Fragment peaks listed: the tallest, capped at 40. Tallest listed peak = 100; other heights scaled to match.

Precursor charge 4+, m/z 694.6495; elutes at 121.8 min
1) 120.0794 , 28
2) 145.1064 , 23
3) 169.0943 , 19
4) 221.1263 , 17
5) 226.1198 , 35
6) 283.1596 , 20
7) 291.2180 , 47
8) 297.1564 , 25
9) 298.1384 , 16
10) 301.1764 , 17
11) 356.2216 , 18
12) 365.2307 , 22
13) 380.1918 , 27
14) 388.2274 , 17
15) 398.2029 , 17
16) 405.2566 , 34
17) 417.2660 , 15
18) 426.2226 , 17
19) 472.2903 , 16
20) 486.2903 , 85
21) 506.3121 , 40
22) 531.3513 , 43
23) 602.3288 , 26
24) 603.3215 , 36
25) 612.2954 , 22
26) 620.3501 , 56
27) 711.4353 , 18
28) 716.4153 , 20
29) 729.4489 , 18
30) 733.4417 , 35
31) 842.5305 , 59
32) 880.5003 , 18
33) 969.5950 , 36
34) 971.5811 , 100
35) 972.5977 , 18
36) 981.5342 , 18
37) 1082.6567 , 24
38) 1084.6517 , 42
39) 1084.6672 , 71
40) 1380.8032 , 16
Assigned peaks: 291.2180 y1 +K[iTRAQ4plex] | 405.2566 y2 +N | 506.3121 y3 +T | 620.3501 y4 +N | 733.4417 y5 +I | 880.5003 y6 +F | 981.5342 y7 +T | 531.3513 b2 +[iTRAQ4plex]-K[iTRAQ4plex]N | 729.4489 b4 +PT | 365.2307 b4^2 | 842.5305 b5 +L | 971.5811 b6 +E | 486.2903 b6^2 | 1084.6672 b7 +I | 1380.8032 b11 | 388.2274 y2-NH3 | 602.3288 y4-H2O | 603.3215 y4-NH3 | 716.4153 y5-NH3 | 711.4353 b4-H2O | 356.2216 b4-H2O^2 | 226.1198 internal-PAG | 297.1564 internal-PAGA | 398.2029 internal-PAGAT | 120.0794 immonium F
Proposed peptide: [iTRAQ4plex]-K[iTRAQ4plex]NPTLEIPAGATVDVTFINTNK[iTRAQ4plex]
Match confidence: very strong
PTMs: an iTRAQ 4-plex tag on the N-terminus, an iTRAQ 4-plex tag on K1 and an iTRAQ 4-plex tag on K22 | Error: +5.2 ppm | Matched intensity: 73% | Organism: Acidithiobacillus ferrooxidans | Neutral mass: 2774.569 Da | Stretches of unproven order: K1-N2, P3-T4, P8-A11, T12-V15

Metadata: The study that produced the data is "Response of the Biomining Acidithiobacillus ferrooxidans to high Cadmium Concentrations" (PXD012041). Taxonomy: Acidithiobacillus ferrooxidans ATCC 53993. Sample details: strain: ATCC 53993; material: cells; itraq mix: control (114), adapted to 100 mM CdSO4 (115), 60 min shock in 75 mM CdSO4 (116). Protein cleavage by trypsin. Instrument = TripleTOF 5600.